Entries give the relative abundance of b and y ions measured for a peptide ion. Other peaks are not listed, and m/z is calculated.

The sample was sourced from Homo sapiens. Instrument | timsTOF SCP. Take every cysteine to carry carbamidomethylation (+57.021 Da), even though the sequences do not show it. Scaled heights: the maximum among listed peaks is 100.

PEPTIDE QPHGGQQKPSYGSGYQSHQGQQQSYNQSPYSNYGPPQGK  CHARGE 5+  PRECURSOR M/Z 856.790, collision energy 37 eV
526.298; 19 <y5>
583.320; 61 <y6>
604.291; 65 <y11^2>
647.807; 100 <y12^2>
711.836; 65 <y13^2>
947.458; 71 <y9>
1208.581; 46 <b11>

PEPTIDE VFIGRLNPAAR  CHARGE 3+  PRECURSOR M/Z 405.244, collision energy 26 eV
317.193; 15 <y3>
414.246; 24 <y4>
427.751; 62 <y8^2>
484.293; 100 <y9^2>
484.787; 94 <b9^2>
528.289; 28 <y5>
557.828; 84 <y10^2>
641.373; 22 <y6>
854.495; 15 <y8>

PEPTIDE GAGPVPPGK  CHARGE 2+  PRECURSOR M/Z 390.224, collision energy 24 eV
301.187; 52 <y3>
382.208; 6 <b5>
398.240; 100 <y4>
497.308; 22 <y5>
651.382; 67 <y7>